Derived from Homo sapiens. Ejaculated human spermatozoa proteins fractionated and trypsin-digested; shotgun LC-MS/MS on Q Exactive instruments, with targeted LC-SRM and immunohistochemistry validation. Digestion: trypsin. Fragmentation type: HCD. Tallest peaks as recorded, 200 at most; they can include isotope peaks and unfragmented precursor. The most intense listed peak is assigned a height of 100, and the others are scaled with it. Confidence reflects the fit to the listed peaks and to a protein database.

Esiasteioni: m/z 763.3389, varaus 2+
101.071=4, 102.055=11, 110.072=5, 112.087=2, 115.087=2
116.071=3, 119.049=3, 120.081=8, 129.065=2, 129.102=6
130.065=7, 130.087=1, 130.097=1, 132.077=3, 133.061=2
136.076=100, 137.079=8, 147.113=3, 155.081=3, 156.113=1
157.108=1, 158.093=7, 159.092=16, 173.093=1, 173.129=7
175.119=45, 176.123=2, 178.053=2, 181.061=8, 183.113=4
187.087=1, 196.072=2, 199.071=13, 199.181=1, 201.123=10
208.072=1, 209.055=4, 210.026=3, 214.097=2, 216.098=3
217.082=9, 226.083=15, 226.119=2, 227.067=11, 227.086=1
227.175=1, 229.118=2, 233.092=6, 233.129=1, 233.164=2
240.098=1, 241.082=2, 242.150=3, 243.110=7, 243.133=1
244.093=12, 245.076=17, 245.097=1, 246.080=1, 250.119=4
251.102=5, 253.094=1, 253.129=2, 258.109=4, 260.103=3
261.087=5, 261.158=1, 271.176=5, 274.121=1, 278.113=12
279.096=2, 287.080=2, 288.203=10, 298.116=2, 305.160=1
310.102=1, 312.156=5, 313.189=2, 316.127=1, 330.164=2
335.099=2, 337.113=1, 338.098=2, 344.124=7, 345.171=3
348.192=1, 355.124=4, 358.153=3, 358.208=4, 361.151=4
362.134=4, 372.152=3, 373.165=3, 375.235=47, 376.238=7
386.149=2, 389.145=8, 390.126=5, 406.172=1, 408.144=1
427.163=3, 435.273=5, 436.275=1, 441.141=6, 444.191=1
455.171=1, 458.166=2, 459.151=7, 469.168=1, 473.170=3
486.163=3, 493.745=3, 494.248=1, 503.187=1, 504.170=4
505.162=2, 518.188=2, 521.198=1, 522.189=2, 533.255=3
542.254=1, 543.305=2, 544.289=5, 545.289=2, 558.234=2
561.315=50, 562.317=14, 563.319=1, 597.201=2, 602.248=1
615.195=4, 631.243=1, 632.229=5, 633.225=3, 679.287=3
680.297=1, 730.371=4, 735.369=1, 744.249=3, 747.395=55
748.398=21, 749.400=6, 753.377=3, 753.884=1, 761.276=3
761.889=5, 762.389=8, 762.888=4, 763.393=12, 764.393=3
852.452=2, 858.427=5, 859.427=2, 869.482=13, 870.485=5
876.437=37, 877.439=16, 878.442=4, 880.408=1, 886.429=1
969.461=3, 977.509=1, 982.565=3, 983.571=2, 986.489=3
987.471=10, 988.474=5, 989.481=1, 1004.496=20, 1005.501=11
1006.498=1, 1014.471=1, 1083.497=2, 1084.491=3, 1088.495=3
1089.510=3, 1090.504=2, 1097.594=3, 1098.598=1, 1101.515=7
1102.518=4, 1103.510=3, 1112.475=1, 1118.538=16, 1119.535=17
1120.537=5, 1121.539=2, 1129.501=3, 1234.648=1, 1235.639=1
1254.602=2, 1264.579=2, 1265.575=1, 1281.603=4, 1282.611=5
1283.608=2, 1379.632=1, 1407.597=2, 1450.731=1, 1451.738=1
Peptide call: EN[+0.9840]YNQEWWSLR
Estimated probability: 0.95
Could also be: ENYN[+0.9840]QEWWSLR, 0.05
PTMs: deamidation on N2
Elemental formula: C69H92N18O22
Calculated monoisotopic mass: 1524.6634 Da
Precursor mass error: -0.1 ppm
Protein: Angiotensin-converting enzyme (ACE, P12821)
Taxon: Homo sapiens
Neutral mass: 1524.663 Da
Stretches of unproven order: E1-N2
Peak assignments (top candidate): 175.119 [y1]; 288.203 [y2]; 375.235 [y3]; 561.315 [y4]; 747.395 [y5]; 876.437 [y6]; 1004.496 [y7]; 1118.538 [y8]; 1281.603 [y9]; 245.076 [b2]; 408.144 [b3]; 522.189 [b4]; 157.108 [y1-H2O]; 158.093 [y1-NH3]; 271.176 [y2-NH3]; 358.208 [y3-NH3]; 543.305 [y4-H2O]; 544.289 [y4-NH3]; 730.371 [y5-NH3]; 858.427 [y6-H2O]; 986.489 [y7-H2O]; 987.471 [y7-NH3]; 493.745 [y7-H2O 2+]; 1101.515 [y8-NH3]; 1264.579 [y9-NH3]; 227.067 [b2-H2O]; 390.126 [b3-H2O]; 504.170 [b4-H2O]; 505.162 [b4-NH3]; 632.229 [b5-H2O]; 761.276 [b6-H2O]; 102.055 [a1]; 217.082 [a2]; 173.129 [int SL-CO]; 183.113 [int SL-H2O]; 201.123 [int SL]; 240.098 [int QE-H2O]; 243.110 [int NQ]; 250.119 [int YN-CO]; 251.102 [int N[+0.9840]Y-CO]; 258.109 [int QE]; 274.121 [int WS]; 278.113 [int YN]; 279.096 [int N[+0.9840]Y]; 316.127 [int EW]; 345.171 [int WW-CO]; 372.152 [int NQE]; 373.165 [int WW]; 406.172 [int YNQ]; 444.191 [int QEW]; 521.198 [int N[+0.9840]YNQ]; 558.234 [int NQEW]; 101.071 [Imm-Q]; 112.087 [Imm-R-NH3]; 136.076 [Imm-Y]; 159.092 [Imm-W]; 137.079 [Imm-Y 13C]; 176.123 [y1 13C]; 246.080 [b2 13C]; 376.238 [y3 13C]; 494.248 [y7-H2O 2+ 13C]; 545.289 [y4-NH3 13C]; 562.317 [y4 13C]; 563.319 [y4 13C2]; 748.398 [y5 13C]; 749.400 [y5 13C2]; 859.427 [y6-H2O 13C]; 877.439 [y6 13C]; 878.442 [y6 13C2]; 988.474 [y7-NH3 13C]; 989.481 [y7-NH3 13C2]; 1005.501 [y7 13C]; 1006.498 [y7 13C2]; 1102.518 [y8-NH3 13C]; 1119.535 [y8 13C]; 1120.537 [y8 13C2]; 1121.539 [y8 13C3]; 1265.575 [y9-NH3 13C]; 1282.611 [y9 13C]; 1283.608 [y9 13C2]